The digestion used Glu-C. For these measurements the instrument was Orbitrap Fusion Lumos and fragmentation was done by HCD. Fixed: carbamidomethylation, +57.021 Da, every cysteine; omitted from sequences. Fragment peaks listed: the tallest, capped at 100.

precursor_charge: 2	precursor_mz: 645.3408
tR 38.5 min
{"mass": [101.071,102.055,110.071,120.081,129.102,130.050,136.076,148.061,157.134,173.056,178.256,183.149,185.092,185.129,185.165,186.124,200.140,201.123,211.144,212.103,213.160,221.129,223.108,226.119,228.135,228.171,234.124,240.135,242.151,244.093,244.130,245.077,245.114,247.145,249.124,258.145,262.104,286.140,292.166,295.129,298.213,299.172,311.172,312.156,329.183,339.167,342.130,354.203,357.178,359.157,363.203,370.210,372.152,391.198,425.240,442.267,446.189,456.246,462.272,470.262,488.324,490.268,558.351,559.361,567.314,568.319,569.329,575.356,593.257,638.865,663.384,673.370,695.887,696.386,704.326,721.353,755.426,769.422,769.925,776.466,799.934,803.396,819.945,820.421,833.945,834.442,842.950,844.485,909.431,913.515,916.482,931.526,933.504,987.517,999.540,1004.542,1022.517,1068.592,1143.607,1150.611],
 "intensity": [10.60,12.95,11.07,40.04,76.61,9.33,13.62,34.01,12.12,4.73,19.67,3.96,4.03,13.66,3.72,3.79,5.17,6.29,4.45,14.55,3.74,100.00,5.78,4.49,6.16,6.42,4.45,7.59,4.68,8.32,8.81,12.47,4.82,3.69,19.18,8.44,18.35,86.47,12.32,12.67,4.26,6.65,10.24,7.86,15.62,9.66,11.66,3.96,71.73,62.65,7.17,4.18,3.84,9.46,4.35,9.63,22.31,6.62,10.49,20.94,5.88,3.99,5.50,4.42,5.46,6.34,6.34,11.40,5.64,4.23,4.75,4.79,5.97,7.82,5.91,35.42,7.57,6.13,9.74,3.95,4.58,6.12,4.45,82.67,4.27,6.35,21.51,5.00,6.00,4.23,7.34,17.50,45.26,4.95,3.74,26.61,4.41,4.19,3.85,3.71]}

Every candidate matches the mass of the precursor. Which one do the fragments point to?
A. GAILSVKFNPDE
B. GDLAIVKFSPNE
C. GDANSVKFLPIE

Final answer: B, GDLAIVKFSPNE.

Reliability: 99%
Peak assignments:
m/z 102.055: imm. E
m/z 120.081: imm. F
m/z 130.050: y1-18
m/z 148.061: y1
m/z 157.134: internal LA-28
m/z 173.056: b2
m/z 185.092: internal SP
m/z 185.129: internal LA
m/z 185.165: internal IV-28
m/z 212.103: internal PN
m/z 213.160: internal IV
m/z 228.171: internal VK
m/z 244.093: y2-18
m/z 245.077: y2-17
m/z 258.145: a3
m/z 262.104: y2
m/z 286.140: b3
m/z 298.213: internal LAI
m/z 329.183: a4
m/z 339.167: b4-18
m/z 342.130: y3-17
m/z 357.178: b4
m/z 359.157: y3
m/z 363.203: internal KFS
m/z 442.267: a5
m/z 446.189: y4
m/z 462.272: internal VKFS
m/z 470.262: b5
m/z 488.324: internal IVKF
m/z 569.329: b6
m/z 593.257: y5
m/z 704.326: y6-17
m/z 721.353: y6
m/z 803.396: y7-17
m/z 820.421: y7
m/z 913.515: b9-18
m/z 916.482: y8-17
m/z 931.526: b9
m/z 933.504: y8
m/z 987.517: y9-17
m/z 1004.542: y9